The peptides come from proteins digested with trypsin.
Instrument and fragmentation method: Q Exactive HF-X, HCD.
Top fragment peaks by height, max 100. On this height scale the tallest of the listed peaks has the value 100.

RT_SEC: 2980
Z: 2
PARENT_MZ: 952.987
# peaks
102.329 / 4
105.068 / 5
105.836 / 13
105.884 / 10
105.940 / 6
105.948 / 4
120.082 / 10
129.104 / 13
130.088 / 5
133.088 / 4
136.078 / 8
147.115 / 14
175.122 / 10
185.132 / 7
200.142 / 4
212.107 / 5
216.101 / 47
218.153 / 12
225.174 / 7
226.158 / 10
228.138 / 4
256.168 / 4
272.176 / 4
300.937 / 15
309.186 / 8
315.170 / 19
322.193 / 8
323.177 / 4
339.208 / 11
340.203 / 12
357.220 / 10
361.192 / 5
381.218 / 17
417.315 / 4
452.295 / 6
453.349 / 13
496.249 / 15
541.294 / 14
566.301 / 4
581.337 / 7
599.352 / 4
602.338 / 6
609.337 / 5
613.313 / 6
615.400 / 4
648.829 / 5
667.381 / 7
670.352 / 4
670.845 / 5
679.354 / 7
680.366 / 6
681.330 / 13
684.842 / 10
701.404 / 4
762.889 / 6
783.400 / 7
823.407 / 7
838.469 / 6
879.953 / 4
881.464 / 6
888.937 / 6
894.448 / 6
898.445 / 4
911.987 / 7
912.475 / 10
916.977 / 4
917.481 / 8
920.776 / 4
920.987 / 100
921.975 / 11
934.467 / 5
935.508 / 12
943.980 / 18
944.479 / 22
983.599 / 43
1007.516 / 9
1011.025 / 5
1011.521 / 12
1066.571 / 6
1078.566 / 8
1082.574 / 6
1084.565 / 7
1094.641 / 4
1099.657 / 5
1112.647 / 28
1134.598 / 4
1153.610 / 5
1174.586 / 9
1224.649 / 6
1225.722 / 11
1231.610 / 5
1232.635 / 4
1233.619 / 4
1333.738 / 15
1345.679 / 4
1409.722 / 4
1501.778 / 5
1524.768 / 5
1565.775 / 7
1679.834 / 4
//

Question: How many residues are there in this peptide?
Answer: It has 18 residues.

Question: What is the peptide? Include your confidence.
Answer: KPNPEDAAALAM[+15.9949]AIDYAK (very strong, 99%)

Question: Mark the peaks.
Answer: [(129.104, "y1-H2O"), (130.088, "y1-NH3"), (136.078, "immonium Y"), (147.115, "y1"), (200.142, "y2-H2O"), (218.153, "y2"), (226.158, "b2"), (256.168, "int(AAL)"), (322.193, "b3-H2O"), (323.177, "b3-NH3"), (340.203, "b3"), (381.218, "y3"), (496.249, "y4"), (566.301, "b5"), (609.337, "y5"), (613.313, "b12++"), (648.829, "b13++"), (680.366, "y6"), (681.330, "b6"), (762.889, "b15++"), (783.400, "y15++"), (823.407, "b8"), (888.937, "y17++"), (894.448, "b9"), (898.445, "y8"), (920.987, "parent-CH4SO++"), (943.980, "parent-H2O++"), (944.479, "parent-NH3++"), (1011.521, "y9"), (1078.566, "b11"), (1082.574, "y10"), (1153.610, "y11"), (1224.649, "y12"), (1409.722, "b14"), (1501.778, "y15-CH4SO"), (1524.768, "b15"), (1565.775, "y15"), (1679.834, "y16")]

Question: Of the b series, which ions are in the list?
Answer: b2, b3, b5, b6, b8, b9, b11, b12, b13, b14 and b15.